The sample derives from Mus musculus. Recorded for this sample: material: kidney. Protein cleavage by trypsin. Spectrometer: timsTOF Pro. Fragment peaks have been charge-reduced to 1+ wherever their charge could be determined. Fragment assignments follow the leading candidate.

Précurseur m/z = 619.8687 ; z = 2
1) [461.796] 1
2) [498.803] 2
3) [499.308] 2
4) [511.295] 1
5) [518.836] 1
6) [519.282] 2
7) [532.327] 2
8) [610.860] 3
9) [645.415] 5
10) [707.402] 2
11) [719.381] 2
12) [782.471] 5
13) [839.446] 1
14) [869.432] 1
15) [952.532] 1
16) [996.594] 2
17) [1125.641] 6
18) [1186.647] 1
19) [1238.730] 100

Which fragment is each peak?
m/z 532.327: y4
m/z 645.415: y5 +L
m/z 782.471: y6 +H
m/z 996.594: y7 +K[hydroxyisobutyryl]
m/z 498.803: y7++
m/z 1125.641: y8 +E
m/z 707.402: b5
m/z 610.860: parent-H2O++
m/z 1238.730: parent
m/z 499.308: y7++ iso1

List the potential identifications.
LEK[hydroxyisobutyryl]HLMLLR
Match probability: 90%

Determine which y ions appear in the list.
y4, y5, y6, y7 and y8.

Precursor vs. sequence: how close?
Calc. m/z 619.8681, error +1.0 ppm.

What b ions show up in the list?
b5.